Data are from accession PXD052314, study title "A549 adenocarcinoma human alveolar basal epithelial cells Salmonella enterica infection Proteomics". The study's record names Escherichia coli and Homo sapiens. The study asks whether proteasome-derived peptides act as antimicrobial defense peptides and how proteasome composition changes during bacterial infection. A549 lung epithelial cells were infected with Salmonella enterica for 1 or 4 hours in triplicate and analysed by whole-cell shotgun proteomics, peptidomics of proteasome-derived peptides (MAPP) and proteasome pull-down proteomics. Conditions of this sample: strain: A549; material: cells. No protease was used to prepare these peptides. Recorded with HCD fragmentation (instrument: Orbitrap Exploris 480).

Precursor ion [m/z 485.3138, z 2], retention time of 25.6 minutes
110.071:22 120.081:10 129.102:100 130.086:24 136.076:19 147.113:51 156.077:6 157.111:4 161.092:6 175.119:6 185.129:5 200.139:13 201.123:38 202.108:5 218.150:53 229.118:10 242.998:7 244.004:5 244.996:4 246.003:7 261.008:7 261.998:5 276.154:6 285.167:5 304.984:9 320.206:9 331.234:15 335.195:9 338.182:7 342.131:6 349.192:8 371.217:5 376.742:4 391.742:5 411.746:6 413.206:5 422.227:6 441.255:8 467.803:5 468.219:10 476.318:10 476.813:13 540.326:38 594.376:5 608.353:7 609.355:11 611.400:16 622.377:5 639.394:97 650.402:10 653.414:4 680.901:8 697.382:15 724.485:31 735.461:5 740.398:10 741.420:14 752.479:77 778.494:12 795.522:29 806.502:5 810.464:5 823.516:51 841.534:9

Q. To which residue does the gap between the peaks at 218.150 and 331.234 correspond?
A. The gap is 113.084, which matches leucine or isoleucine (L/I), residue mass 113.084.

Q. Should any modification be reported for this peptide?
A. The answer is no.

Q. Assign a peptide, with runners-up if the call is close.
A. QRGVVVLAK [high]

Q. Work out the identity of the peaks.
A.
mz,ion
129.102,y1-H2O
130.086,y1-NH3
147.113,y1
185.129,int LA
200.139,y2-H2O
201.123,y2-NH3
218.150,y2
285.167,b2
331.234,y3
376.742,b7 2+
441.255,b4
540.326,b5
611.400,a6
639.394,b6
724.485,a7
752.479,b7
795.522,a8
823.516,b8

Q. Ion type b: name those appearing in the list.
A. b2, b4, b5, b6, b7 and b8.

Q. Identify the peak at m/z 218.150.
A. The identity of the m/z 218.150 peak is y2: the last 2 residues (AK), charge 1+.

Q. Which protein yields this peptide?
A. Aldo-keto reductase family 1 member C1 (AKR1C1, Q04828, Homo sapiens), residues 262 to 270 (other genes whose proteins hold it: 4).